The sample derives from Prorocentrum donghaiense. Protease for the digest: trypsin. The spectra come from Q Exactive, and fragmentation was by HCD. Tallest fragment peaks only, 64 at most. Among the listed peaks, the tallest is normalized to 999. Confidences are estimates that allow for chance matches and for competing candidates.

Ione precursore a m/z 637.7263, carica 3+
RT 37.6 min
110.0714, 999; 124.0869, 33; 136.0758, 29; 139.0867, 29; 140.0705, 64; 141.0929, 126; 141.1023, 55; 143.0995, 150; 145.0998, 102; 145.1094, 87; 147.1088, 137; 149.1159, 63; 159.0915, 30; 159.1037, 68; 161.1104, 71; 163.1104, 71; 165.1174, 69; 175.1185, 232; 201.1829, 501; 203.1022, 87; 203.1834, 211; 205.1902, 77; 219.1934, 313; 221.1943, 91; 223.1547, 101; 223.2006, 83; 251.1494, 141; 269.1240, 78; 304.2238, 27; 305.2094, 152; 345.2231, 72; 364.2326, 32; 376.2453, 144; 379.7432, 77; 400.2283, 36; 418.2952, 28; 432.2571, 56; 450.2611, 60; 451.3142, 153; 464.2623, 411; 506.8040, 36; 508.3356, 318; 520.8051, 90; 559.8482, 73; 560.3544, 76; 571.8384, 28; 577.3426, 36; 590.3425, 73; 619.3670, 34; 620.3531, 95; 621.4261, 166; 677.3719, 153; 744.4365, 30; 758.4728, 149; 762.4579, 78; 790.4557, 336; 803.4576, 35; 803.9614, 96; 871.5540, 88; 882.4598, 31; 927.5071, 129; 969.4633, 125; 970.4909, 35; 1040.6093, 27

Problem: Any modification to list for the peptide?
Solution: Yes, an iTRAQ 8-plex tag on the N-terminus and an iTRAQ 8-plex tag on K12.

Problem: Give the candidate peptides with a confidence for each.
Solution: {"[iTRAQ8plex]-TVDGIHIIHLGK[iTRAQ8plex]": "confident, 99%"}

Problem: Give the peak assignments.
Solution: 110.0714 = H immonium, 223.1547 = int IH-28, 251.1494 = int IH, 305.2094 = tag ion, 364.2326 = int IHI, 379.7432 = y4^2, 451.3142 = y1, 464.2623 = b6^2, 508.3356 = y2, 520.8051 = b7^2, 577.3426 = b8^2, 620.3531 = b3, 621.4261 = y3, 677.3719 = b4, 744.4365 = y11-18^2, 758.4728 = y4, 762.4579 = a5, 790.4557 = b5, 871.5540 = y5, 927.5071 = b6, 1040.6093 = b7

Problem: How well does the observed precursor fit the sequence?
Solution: The expected m/z is 637.7260, making the error +0.4 ppm.

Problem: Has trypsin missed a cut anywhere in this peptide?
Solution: No.

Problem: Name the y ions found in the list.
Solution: y1, y2, y3, y4 and y5.